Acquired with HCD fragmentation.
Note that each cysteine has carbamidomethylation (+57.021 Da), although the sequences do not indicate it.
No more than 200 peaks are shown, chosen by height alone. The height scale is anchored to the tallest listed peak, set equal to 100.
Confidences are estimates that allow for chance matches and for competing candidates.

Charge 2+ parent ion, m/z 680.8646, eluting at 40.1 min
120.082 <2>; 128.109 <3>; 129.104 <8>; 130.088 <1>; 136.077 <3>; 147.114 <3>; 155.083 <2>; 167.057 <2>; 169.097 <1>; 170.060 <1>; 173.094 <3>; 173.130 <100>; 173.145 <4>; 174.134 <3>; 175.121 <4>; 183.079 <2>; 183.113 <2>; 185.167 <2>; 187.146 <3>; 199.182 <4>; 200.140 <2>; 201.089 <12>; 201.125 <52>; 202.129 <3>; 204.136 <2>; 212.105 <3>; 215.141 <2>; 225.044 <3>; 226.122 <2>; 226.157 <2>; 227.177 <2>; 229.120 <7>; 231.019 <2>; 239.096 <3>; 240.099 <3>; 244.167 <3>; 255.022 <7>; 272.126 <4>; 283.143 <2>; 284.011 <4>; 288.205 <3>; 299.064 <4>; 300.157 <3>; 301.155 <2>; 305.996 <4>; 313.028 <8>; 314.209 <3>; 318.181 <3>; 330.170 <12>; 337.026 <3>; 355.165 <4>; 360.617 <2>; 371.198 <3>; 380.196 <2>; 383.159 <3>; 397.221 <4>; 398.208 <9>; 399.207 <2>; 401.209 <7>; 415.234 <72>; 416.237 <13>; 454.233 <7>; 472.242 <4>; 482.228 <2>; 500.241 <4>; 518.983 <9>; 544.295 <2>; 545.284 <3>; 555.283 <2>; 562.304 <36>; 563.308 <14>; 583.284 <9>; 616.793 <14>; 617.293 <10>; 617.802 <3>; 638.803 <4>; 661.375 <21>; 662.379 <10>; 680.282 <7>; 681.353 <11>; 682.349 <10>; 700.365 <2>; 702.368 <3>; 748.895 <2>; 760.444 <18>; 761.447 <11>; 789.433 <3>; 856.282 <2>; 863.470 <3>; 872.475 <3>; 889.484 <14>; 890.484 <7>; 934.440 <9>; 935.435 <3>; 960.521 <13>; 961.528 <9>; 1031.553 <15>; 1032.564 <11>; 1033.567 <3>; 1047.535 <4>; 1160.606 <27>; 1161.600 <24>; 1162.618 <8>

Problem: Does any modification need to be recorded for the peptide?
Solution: No, nothing to report.

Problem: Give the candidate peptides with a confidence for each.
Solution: TVEAAEVVFPNGK
Estimated confidence: 99%

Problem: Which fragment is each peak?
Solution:
147.114: y1 +K
204.136: y2 +G
318.181: y3 +N
415.234: y4 +P
562.304: y5 +F
661.375: y6 +V
760.444: y7 +V
889.484: y8 +E
960.521: y9 +A
1031.553: y10 +A
1160.606: y11 +E
201.125: b2 +TV
330.170: b3 +E
401.209: b4 +A
472.242: b5 +A
700.365: b7 +EV
129.104: y1-H2O
130.088: y1-NH3
301.155: y3-NH3
397.221: y4-H2O
398.208: y4-NH3
545.284: y5-NH3
183.113: b2-H2O
454.233: b5-H2O
583.284: b6-H2O
173.130: a2
173.094: int EA-CO
183.079: int EA-H2O
201.089: int EA
212.105: int PN
229.120: int VE
272.126: int EAA
300.157: int VEA
371.198: int VEAA
120.082: imm. F
174.134: a2 13C
202.129: b2 13C
416.237: y4 13C
563.308: y5 13C
662.379: y6 13C
761.447: y7 13C
890.484: y8 13C
961.528: y9 13C
1032.564: y10 13C
1033.567: y10 13C2
1161.600: y11 13C

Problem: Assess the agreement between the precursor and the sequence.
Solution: With a calculated m/z of 680.8590, the error comes to +8.2 ppm.

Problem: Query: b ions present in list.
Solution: b2, b3, b4, b5 and b7.